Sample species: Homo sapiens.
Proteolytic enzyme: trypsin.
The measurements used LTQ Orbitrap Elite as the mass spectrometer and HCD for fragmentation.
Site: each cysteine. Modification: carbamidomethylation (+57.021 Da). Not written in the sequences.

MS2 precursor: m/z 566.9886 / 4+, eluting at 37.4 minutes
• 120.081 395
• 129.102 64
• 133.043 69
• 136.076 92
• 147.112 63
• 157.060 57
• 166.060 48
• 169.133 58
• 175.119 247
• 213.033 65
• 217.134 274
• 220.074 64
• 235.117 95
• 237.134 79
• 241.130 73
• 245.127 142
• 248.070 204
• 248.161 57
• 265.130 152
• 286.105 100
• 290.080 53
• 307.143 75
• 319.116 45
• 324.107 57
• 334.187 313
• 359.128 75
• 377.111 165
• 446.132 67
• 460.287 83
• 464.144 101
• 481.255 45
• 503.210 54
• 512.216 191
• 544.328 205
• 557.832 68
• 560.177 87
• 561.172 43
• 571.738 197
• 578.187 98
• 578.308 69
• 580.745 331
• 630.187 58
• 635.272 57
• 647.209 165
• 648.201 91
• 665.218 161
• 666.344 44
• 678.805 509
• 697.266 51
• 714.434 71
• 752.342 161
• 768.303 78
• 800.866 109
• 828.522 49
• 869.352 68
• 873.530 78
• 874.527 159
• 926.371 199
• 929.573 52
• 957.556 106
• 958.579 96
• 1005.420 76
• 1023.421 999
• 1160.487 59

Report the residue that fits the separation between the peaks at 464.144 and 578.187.
Delta = 114.043; match: asparagine (N) (residue mass 114.043).

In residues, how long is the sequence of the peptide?
It contains 20 residues.

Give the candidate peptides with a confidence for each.
1) SCESNSPFPVHPGTAECCTK	almost certain, 99%

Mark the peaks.
| m/z | ion |
|---|---|
| 1023.421 | y(9) |
| 678.805 | y(12)^2 |
| 120.081 | imm F |
| 580.745 | y(10)^2 |
| 334.187 | int. PVH |
| 217.134 | int. PF-CO |
| 248.070 | b(2) |
| 926.371 | y(8) |
| 571.738 | y(10)-H2O^2 |
| 512.216 | y(9)^2 |
| 377.111 | b(3) |
| 647.209 | b(6)-H2O |
| 665.218 | b(6) |
| 752.342 | y(13)^2 |
| 245.127 | int. PF |
| 800.866 | y(14)^2 |
| 464.144 | b(4) |
| 578.187 | b(5) |
| 235.117 | int. HP |
| 648.201 | b(6)-NH3 |
| 560.177 | b(5)-H2O |
| 237.134 | int. VH |
| 768.303 | y(6) |
| 1005.420 | y(9)-H2O |
| 578.308 | int. PFPVH |
| 133.043 | imm C(cam) |
| 869.352 | y(7) |
| 446.132 | b(4)-H2O |
| 129.102 | y(1)-H2O |
| 220.074 | a(2) |
| 147.112 | y(1) |
| 1160.487 | y(10) |
| 248.161 | y(2) |
| 503.210 | y(9)-H2O^2 |
| 290.080 | int. CE |
| 697.266 | y(5) |
| 481.255 | int. FPVH |

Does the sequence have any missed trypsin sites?
Missed cleavages: none.